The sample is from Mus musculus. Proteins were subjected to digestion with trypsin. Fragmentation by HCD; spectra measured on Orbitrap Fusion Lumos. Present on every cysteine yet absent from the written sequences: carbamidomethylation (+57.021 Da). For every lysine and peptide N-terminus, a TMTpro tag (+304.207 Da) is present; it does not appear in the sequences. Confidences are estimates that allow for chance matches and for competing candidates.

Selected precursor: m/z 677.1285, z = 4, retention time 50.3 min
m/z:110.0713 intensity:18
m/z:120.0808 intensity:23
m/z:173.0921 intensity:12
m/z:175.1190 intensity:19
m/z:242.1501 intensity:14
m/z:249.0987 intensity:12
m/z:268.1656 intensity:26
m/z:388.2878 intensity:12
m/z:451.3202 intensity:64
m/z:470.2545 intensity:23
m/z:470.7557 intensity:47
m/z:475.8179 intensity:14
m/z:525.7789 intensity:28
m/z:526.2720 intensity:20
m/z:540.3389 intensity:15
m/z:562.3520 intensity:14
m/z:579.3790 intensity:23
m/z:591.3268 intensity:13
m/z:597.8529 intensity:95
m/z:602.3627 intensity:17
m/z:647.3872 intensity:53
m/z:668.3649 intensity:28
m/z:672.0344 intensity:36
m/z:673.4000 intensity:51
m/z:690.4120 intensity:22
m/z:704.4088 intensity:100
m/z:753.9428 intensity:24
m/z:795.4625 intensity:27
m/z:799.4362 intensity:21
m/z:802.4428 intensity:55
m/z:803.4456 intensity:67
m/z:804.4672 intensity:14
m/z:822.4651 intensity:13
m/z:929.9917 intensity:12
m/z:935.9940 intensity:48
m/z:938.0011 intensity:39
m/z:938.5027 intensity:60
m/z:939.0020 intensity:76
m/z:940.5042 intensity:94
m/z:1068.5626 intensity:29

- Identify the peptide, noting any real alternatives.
  KAAAEDVNVTFEDQQK
Conf.: confident
Close rivals: -

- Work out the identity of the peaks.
  451.32 -> y1 | 579.38 -> y2 | 822.47 -> y4 | 475.82 -> b4^2 | 540.34 -> b5^2 | 597.85 -> b6^2 | 647.39 -> b7^2 | 704.41 -> b8^2 | 753.94 -> b9^2 | 804.47 -> b10^2 | 562.35 -> y2-17 | 690.41 -> y3-17 | 795.46 -> b10-18^2 | 120.08 -> imm. F

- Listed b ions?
  b4, b5, b6, b7, b8, b9 and b10.

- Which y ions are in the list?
  y1, y2 and y4.

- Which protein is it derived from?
  Prefoldin subunit 4 (Pfdn4, Q3UWL8), residues 7 to 22.